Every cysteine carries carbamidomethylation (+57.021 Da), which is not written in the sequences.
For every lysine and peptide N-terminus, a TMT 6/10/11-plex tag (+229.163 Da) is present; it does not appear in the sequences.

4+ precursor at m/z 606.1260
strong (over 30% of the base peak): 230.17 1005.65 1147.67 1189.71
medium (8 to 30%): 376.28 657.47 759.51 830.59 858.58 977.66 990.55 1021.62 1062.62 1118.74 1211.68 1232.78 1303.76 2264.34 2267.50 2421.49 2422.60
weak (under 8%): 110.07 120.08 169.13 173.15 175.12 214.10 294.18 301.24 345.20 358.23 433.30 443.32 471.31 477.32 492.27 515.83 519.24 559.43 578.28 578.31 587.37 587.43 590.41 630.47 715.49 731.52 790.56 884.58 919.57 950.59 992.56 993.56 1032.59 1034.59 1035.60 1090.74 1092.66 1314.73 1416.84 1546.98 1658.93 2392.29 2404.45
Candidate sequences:
- KATVFLNPAACKGK	very high, 99%
Modifications: only the fixed ones
Calculated mass: 2420.4749 Da
Precursor mass error: -0.0 ppm
Matched intensity: 51%
Bond coverage: 12 of 13
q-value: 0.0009
Protein: Acylglycerol kinase, mitochondrial (AGK, Q53H12)
Position in protein: 62-75
Neutral mass: 2420.475 Da
Order not fixed by the main ion series: A2-T3
Identified fragments: 120.08 F immonium | 230.17 whole tag | 376.28 y1 | 433.30 y2 | 559.43 a1 | 587.43 b1 | 630.47 a2 | 731.52 a3 | 759.51 b3 | 790.56 y3 | 830.59 a4 | 858.58 b4 | 950.59 y4 | 977.66 a5 | 1005.65 b5 | 1021.62 y5 | 1090.74 a6 | 1092.66 y6 | 1118.74 b6 | 1189.71 y7 | 1232.78 b7 | 1303.76 y8 | 1416.84 y9 | 2421.49 prec

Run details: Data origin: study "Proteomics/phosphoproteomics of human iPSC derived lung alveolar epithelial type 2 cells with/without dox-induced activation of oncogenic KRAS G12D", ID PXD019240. The analysed material came from Homo sapiens. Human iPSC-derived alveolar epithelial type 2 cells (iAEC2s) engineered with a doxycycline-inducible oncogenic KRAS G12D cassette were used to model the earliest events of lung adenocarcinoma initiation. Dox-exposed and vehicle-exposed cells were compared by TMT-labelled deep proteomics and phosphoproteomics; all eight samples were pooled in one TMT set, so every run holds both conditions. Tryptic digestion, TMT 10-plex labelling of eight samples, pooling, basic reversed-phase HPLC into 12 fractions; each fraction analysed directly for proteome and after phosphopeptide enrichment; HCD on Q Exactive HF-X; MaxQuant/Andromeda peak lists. Recorded for this sample: strain: iPSC line with NKX2-1 GFP and SFTPC tdTomato reporters; material: iPSC-derived alveolar epithelial type 2 cells; genotype: doxycycline-inducible KRAS G12D in AAVS1; extract: whole proteome; tmt mix: doxycycline vs vehicle. The protease used was trypsin. The measurements were made on Q Exactive HF-X. Fragments with a clear isotope pattern were recalculated as singly charged ions.